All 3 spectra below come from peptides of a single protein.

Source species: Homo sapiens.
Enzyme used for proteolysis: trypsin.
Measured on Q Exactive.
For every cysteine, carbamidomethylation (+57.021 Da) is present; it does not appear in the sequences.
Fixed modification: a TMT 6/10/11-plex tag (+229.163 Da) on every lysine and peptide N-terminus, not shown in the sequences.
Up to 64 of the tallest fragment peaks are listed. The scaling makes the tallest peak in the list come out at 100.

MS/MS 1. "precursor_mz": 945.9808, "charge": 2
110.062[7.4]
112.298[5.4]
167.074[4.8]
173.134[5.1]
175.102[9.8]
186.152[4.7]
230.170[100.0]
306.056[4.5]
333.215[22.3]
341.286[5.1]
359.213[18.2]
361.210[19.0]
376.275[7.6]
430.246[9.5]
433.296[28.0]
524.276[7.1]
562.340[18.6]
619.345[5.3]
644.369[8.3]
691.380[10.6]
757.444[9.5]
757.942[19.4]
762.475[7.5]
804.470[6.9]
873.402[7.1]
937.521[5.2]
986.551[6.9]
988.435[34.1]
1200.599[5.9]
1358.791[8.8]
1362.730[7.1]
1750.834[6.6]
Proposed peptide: MYSFDDVLEEGK [99%]
Annotated peaks:
tag ion: 230.17
b6: 988.44
y2: 433.30
a1: 333.22
b1: 361.21
y3: 562.34
y4: 691.38
y1: 376.28
b5: 873.40
b2: 524.28
y5: 804.47
b8: 1200.60

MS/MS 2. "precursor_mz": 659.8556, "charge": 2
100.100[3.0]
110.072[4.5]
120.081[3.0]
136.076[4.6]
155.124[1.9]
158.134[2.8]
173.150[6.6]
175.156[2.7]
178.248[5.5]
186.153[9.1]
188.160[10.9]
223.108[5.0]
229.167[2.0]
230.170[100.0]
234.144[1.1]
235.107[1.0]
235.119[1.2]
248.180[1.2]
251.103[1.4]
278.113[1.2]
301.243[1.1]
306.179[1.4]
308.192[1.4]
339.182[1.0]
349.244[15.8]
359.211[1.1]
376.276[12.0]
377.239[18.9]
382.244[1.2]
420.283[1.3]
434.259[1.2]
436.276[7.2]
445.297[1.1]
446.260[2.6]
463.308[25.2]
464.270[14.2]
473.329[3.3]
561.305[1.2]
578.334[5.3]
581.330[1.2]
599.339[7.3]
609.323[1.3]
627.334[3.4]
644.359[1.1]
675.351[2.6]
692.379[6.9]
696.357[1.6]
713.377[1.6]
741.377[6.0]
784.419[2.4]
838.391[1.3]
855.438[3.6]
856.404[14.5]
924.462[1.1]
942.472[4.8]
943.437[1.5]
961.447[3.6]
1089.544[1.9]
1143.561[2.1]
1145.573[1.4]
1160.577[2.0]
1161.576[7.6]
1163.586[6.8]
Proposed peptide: FSYNDSK [99%]
Annotated peaks:
tag ion: 230.17
y2: 463.31
b1: 377.24
a1: 349.24
b5: 856.40
b2: 464.27
y1: 376.28
a3: 599.34
a2: 436.28
y4: 692.38
b4: 741.38
y3: 578.33
int SY-CO: 223.11
y6: 942.47
immonium Y: 136.08
y5: 855.44
b3: 627.33
immonium F: 120.08
b2-H2O: 446.26
y4-NH3: 675.35
b6: 943.44
int SY: 251.10
b5-H2O: 838.39
b3-H2O: 609.32
int YN: 278.11
y3-NH3: 561.31
y2-H2O: 445.30
y6-H2O: 924.46

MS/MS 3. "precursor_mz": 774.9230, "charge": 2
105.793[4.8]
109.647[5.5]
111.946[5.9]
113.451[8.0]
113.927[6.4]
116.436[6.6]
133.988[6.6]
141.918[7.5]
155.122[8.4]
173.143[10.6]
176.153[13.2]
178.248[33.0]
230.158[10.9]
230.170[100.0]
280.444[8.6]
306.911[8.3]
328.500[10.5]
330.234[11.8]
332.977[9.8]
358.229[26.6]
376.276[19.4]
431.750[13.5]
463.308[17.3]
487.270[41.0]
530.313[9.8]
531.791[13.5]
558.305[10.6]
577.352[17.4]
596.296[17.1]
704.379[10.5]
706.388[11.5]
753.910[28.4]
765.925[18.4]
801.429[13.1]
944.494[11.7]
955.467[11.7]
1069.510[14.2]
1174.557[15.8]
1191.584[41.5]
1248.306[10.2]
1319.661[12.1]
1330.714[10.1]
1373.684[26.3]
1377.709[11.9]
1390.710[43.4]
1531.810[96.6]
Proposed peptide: QEAERENSK [99%]
Annotated peaks:
tag ion: 230.17
b2: 487.27
b1: 358.23
y1: 376.28
parent-H2O^2+: 765.93
y3: 577.35
y2: 463.31
b7-NH3: 1069.51
y5^2+: 431.75
y7^2+: 531.79
a1: 330.23
b6-NH3: 955.47
y4: 706.39
b3: 558.31
a3: 530.31

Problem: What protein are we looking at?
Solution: LIM domain only protein 7 (LMO7, Q8WWI1).